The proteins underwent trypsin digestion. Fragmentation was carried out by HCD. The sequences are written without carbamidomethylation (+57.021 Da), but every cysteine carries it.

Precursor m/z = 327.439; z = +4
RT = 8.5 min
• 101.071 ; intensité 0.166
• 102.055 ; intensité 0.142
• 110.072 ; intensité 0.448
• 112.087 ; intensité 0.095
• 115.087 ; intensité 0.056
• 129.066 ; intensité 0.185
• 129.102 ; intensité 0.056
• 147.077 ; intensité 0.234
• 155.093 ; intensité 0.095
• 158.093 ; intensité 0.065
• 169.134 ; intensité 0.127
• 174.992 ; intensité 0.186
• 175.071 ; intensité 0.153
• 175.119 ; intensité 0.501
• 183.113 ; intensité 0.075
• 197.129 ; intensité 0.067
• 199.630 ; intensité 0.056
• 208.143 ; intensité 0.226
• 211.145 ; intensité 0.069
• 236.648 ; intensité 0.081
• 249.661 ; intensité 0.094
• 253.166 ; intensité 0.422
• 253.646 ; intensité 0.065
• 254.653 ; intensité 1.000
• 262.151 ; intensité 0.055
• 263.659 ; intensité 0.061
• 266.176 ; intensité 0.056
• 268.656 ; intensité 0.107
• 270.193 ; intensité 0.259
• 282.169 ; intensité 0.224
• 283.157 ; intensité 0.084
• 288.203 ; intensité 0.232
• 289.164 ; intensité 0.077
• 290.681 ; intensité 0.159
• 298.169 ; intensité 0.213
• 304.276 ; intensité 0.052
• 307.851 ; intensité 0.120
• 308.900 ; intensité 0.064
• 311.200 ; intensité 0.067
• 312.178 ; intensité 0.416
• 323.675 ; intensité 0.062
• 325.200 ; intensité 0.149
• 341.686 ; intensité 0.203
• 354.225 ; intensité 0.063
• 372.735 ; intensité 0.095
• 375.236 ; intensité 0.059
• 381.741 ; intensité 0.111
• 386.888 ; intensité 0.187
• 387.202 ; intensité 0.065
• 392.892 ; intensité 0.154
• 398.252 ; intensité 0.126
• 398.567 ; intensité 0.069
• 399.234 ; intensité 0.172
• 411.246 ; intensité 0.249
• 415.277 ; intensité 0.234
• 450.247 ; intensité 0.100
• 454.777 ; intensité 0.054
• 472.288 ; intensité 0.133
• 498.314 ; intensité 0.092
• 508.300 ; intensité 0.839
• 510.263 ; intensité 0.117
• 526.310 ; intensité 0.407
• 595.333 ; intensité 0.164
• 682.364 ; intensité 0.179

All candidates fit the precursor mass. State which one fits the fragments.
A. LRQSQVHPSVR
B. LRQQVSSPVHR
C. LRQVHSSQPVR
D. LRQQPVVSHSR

Answer: B

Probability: 0.99
What each peak is: 101.071 -> imm(Q) | 110.072 -> imm(H) | 112.087 -> imm(R-NH3) | 147.077 -> int. SS-CO | 158.093 -> y1-NH3 | 169.134 -> int. PV-CO | 175.071 -> int. SS | 175.119 -> y1 | 197.129 -> int. PV | 199.630 -> b3^2+ | 253.166 -> b2-NH3 | 254.653 -> y4^2+ | 263.659 -> b4^2+ | 270.193 -> b2 | 289.164 -> y5-H2O^2+ | 298.169 -> y5^2+ | 312.178 -> y2 | 341.686 -> y6^2+ | 398.252 -> b3 | 411.246 -> y3 | 498.314 -> a4 | 508.300 -> y4 | 526.310 -> b4 | 595.333 -> y5 | 682.364 -> y6